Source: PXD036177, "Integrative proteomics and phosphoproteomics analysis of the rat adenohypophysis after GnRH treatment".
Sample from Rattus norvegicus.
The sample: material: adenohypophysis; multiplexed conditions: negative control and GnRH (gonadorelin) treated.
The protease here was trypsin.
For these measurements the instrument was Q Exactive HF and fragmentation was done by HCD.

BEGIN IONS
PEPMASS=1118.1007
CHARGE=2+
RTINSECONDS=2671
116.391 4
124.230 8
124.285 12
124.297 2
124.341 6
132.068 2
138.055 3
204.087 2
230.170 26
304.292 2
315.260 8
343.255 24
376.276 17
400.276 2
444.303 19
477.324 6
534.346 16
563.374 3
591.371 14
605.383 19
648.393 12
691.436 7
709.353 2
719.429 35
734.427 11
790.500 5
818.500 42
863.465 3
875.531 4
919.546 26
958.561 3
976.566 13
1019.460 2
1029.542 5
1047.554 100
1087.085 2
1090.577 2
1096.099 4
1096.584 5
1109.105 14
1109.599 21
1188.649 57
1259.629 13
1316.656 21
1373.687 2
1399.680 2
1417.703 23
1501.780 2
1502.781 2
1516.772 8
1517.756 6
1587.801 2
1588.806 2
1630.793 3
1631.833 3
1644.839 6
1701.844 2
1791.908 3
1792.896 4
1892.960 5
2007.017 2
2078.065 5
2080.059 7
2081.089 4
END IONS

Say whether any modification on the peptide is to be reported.
Yes; a TMT 6/10/11-plex tag on the N-terminus and a TMT 6/10/11-plex tag on K18.

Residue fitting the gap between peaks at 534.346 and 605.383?
A difference of 71.037 is observed; it matches alanine (A), residue mass 71.037.

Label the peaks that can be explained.
376.276: y(1)
477.324: y(2)
534.346: y(3)
605.383: y(4)
734.427: y(5)
863.465: y(6)
1047.554: y(8)
1259.629: y(10)
1316.656: y(11)
1417.703: y(12)
709.353: y(12)^2
1516.772: y(13)
1587.801: y(14)
1644.839: y(15)
1791.908: y(16)
1892.960: y(17)
343.255: b(1)
444.303: b(2)
591.371: b(3)
648.393: b(4)
719.429: b(5)
818.500: b(6)
919.546: b(7)
976.566: b(8)
1188.649: b(10)
1501.780: b(13)
1701.844: b(15)
1029.542: y(8)-H2O
1399.680: y(12)-H2O
958.561: b(8)-H2O
315.260: a(1)
563.374: a(3)
691.436: a(5)
790.500: a(6)
1109.105: p-H2O^2
230.170: tag ion
1109.599: p-H2O^2 13C
1502.781: b(13) 13C
1588.806: y(14) 13C

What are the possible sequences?
[+229.1629]-LTFGAVTGPDPSEEAGTK[+229.1629]
Estimated confidence: 99%

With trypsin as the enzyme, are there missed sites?
Missed sites: 0.

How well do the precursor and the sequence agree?
The theoretical m/z is 1118.0991, which gives an error of +1.4 ppm.

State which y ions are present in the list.
y1, y2, y3, y4, y5, y6, y8, y10, y11, y12, y13, y14, y15, y16 and y17.